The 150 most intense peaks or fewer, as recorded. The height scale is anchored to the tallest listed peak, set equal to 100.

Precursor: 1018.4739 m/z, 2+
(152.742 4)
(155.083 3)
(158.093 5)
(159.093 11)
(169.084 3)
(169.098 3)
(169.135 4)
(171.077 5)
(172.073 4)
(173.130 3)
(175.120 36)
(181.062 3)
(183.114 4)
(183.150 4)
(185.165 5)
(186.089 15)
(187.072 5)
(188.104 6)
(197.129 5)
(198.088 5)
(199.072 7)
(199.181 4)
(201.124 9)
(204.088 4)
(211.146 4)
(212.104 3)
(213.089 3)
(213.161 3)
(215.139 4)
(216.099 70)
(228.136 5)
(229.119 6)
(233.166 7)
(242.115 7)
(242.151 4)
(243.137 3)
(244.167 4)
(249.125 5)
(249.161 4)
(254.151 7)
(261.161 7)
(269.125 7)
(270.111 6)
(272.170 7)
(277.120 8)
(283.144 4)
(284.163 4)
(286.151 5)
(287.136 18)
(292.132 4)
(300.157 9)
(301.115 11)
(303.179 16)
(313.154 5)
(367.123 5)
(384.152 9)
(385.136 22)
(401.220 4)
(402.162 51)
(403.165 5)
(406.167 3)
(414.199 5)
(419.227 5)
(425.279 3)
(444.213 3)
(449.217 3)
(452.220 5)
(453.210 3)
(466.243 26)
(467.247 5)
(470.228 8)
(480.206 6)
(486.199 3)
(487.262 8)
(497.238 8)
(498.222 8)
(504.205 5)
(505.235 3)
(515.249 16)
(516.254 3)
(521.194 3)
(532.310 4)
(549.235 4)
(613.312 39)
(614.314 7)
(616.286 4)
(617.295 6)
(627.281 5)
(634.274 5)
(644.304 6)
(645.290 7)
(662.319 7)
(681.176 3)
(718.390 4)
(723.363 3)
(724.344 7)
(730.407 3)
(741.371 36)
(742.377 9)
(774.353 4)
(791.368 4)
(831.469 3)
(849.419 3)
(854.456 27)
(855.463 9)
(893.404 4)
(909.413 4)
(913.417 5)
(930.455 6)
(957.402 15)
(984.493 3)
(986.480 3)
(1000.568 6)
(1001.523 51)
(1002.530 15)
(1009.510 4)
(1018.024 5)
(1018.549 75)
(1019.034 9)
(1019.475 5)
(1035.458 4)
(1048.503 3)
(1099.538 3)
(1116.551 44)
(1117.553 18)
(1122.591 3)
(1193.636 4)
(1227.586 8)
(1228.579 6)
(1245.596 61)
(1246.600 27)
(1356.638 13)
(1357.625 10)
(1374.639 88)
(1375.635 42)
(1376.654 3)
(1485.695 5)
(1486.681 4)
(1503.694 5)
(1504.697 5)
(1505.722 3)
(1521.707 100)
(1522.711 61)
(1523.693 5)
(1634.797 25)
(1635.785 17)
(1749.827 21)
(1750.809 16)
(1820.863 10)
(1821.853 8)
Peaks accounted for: 158.093 y1-NH3; 175.120 y1; 186.089 int NA; 187.072 int AD; 188.104 a2; 198.088 b2-H2O; 199.072 b2-NH3; 201.124 int DL-CO; 216.099 b2; 229.119 int DL; 233.166 int LF-CO; 242.151 int LQ; 249.125 int FE-CO; 261.161 int LF; 269.125 b3-H2O; 270.111 b3-NH3; 277.120 int FE; 286.151 y2-NH3; 287.136 b3; 292.132 int YQ; 300.157 int ADL; 301.115 int NAD; 303.179 y2; 384.152 b4-H2O; 385.136 b4-NH3; 402.162 b4; 403.165 b4 iso1; 414.199 int NADL; 449.217 y3-NH3; 466.243 y3; 467.247 y3 iso1; 497.238 b5-H2O; 498.222 b5-NH3; 505.235 int DLFE; 515.249 b5; 516.254 b5 iso1; 521.194 int FEED; 613.312 y4; 614.314 y4 iso1; 644.304 b6-H2O; 645.290 b6-NH3; 662.319 b6; 724.344 y5-NH3; 741.371 y5; 742.377 y5 iso1; 854.456 y6; 855.463 y6 iso1; 984.493 y7-NH3; 1001.523 y7; 1002.530 y7 iso1; 1116.551 y8; 1117.553 y8 iso1; 1227.586 y9-H2O; 1228.579 y9-H2O iso1; 1245.596 y9; 1246.600 y9 iso1; 1356.638 y10-H2O; 1374.639 y10; 1375.635 y10 iso1; 1503.694 y11-H2O; 1504.697 y11-H2O iso1; 1521.707 y11; 1522.711 y11 iso1; 1634.797 y12; 1749.827 y13; 1820.863 y14; 1821.853 y14 iso1
Putative IDs: {"TNADLFEEDFLQFYQR": 0.98}
Mods: none | Elemental formula: C93H130N22O30 | Theoretical neutral mass: 2034.9323 Da | Error: +0.5 ppm | Intensity explained: 72% | Backbone bonds with an ion: 14 of 15 | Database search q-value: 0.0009 | Peptide ends: one end was not made by the enzyme | Order not shown by the fragments: T1-N2

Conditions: The material is from Bombyx mori. Experimental condition: material: whole animal; time: pupa, day 3 post-pupation; stage: pupa. Enzyme: trypsin. The fragmentation method was HCD, and the measurements were made on Orbitrap Exploris 480.